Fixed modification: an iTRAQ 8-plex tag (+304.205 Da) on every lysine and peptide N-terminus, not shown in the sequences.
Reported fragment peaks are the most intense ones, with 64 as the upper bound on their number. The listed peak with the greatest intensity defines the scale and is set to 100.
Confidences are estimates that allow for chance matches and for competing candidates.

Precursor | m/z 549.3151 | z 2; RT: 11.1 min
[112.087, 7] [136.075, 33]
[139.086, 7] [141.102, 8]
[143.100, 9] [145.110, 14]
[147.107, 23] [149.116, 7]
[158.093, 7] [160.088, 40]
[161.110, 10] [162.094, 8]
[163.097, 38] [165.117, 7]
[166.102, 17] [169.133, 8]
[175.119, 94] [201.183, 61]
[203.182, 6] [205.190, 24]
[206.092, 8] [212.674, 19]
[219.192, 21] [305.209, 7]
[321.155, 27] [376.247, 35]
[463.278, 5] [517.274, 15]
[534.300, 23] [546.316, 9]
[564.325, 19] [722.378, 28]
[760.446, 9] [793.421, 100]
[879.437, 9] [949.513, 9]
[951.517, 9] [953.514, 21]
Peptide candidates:
- ASTPVYR	0.98
PTMs: only the fixed ones
Monoisotopic mass: 1096.6184 Da
Explained intensity: 40%
Protein match: Keratin 18a, tandem duplicate 1 (A0A3Q1G7P9)
Position in protein: 28-34
Precursor neutral mass: 1096.616 Da
Stretches of unproven order: P4-V5
Peaks accounted for:
imm. R-NH3 112.087
imm. Y 136.075
y1-NH3+ 158.093
y1+ 175.119
tag ion 305.209
y2-NH3+ 321.155
b1+ 376.247
b2+ 463.278
y4-NH3+ 517.274
y4+ 534.300
b3-H2O+ 546.316
b3+ 564.325
y6+ 722.378
b5+ 760.446

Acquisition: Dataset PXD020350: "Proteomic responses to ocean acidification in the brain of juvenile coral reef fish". The sample derives from Acanthochromis polyacanthus. Conditions of this sample: material: whole brain; time: juvenile, 5 weeks old; extract: protein, tryptic peptides, SCX fractionated; mixed channels: control and elevated CO2 (short-term, long-term, inter-generational) for sensitive and tolerant parental phenotypes. The proteins had been digested by trypsin. Mass spectrometer used: Q Exactive HF.